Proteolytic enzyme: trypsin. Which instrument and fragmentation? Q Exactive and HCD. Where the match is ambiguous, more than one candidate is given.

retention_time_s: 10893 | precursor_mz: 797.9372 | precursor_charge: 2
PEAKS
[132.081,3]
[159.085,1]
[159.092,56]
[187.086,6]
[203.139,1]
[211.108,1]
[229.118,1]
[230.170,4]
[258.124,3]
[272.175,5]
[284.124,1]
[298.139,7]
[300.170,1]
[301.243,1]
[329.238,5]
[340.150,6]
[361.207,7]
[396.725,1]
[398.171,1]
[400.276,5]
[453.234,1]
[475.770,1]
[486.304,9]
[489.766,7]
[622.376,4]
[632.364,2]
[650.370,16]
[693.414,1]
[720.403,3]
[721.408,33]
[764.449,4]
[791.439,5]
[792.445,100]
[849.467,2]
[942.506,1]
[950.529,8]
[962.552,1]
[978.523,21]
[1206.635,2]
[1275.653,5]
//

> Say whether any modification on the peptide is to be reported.
Yes, the peptide carries a TMT 6/10/11-plex tag on the N-terminus.

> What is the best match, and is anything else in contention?
[TMT6plex]-VASYAAWIDSVLA
Reliability: near certain, 99%

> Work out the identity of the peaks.
b6	792.445
immonium W	159.092
b5	721.408
b7	978.523
b4	650.370
a7	950.529
b2	400.276
b1	329.238
b10-H2O	1275.653
int. WI-CO	272.175
a6	764.449
a4	622.376
intact tag	230.170
int. AW	258.124
b4-H2O	632.364
b9	1206.635
y2	203.139
int. ID	229.118
a1	301.243
a5	693.414
int. WI	300.170

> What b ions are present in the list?
b1, b2, b4, b5, b6, b7 and b9.

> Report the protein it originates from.
Complement factor D (CFD, P00746), residues 241 to 253.

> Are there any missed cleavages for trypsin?
No missed cleavages.